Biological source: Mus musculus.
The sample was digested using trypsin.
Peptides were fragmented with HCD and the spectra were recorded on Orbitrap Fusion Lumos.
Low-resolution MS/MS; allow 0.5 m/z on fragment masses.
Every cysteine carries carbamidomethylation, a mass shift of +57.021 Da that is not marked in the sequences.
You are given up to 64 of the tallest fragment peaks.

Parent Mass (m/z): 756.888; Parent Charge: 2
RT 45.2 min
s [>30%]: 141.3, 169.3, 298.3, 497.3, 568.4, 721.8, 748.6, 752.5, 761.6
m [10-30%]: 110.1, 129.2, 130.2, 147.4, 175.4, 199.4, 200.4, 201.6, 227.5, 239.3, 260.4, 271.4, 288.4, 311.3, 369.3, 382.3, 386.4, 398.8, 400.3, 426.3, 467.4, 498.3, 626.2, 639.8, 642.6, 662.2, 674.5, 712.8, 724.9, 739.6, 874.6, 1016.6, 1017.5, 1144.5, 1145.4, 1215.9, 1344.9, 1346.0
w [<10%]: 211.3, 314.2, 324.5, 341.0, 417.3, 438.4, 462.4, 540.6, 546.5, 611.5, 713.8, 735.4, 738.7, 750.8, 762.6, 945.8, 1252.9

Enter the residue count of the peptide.
The peptide has 14 residues.

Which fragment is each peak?
| m/z | ion |
|---|---|
| 175.4 | y1 |
| 288.4 | y2 |
| 417.3 | y3 |
| 546.5 | y4 |
| 674.5 | y5 |
| 761.6 | y6 |
| 874.6 | y7 |
| 945.8 | y8 |
| 1016.6 | y9 |
| 1215.9 | y11 |
| 1344.9 | y12 |
| 721.8 | y13 2+ |
| 169.3 | b2 |
| 298.3 | b3 |
| 369.3 | b4 |
| 497.3 | b5 |
| 568.4 | b6 |
| 752.5 | b8 |
| 271.4 | y2-NH3 |
| 735.4 | b8-NH3 |
| 141.3 | a2 |
| 611.5 | a7 |
| 498.3 | b5 iso1 |
| 762.6 | y6 iso1 |
| 1017.5 | y9 iso1 |

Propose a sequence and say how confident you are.
APEAQAAISQEELR
Assignment confidence: very high

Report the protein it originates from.
Visual system homeobox 2 (Vsx2, Q61412), residues 289 to 302.